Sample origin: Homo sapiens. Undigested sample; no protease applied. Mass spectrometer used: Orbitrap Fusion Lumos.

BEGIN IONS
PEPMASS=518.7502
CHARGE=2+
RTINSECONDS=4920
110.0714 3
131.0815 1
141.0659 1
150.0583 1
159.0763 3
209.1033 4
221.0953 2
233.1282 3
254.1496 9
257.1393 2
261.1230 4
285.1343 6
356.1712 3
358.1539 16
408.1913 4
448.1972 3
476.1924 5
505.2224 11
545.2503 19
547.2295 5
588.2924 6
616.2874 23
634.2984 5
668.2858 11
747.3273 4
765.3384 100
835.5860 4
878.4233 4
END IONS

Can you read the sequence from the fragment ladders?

The neutral mass calculated from the precursor m/z 518.7502 and charge 2+ is 1035.486 Da.

y series, C-terminal residue first, counted from water plus a proton (19.018):
y1 150.0583: +131.0405 = M
y2 221.0953: +71.0370 = A
y3 358.1539: +137.0586 = H
y4 505.2224: +147.0685 = F
y5 668.2858: +163.0634 = Y
y6 765.3384: +97.0526 = P
y7 878.4233: +113.0849 = L/I
From the final y ion to the whole peptide (MH+): 158.07 = maybe A + S, or G + T; order not shown

Result: <gap 158.07>LPYFHAM, incomplete where a mass is shown. Leu and Ile weigh the same, so both are written L.

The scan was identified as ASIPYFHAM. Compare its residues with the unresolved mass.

AS accounts for the 158.07 gap (calc. 158.069).
Peptide mass: 1035.485 Da (calculated).

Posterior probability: 99%
Explained peaks: {"150.0583": "y(1)", "221.0953": "y(2)", "358.1539": "y(3)", "505.2224": "y(4)", "668.2858": "y(5)", "765.3384": "y(6)", "878.4233": "y(7)", "159.0763": "b(2)", "141.0659": "b(2)-H2O", "254.1496": "b(3)-H2O", "131.0815": "a(2)", "209.1033": "internal HA", "233.1282": "internal PY-CO", "257.1393": "internal FH-CO", "261.1230": "internal PY", "285.1343": "internal FH", "356.1712": "internal FHA", "408.1913": "internal PYF", "448.1972": "internal YFH", "545.2503": "internal PYFH", "616.2874": "internal PYFHA", "110.0714": "imm H"}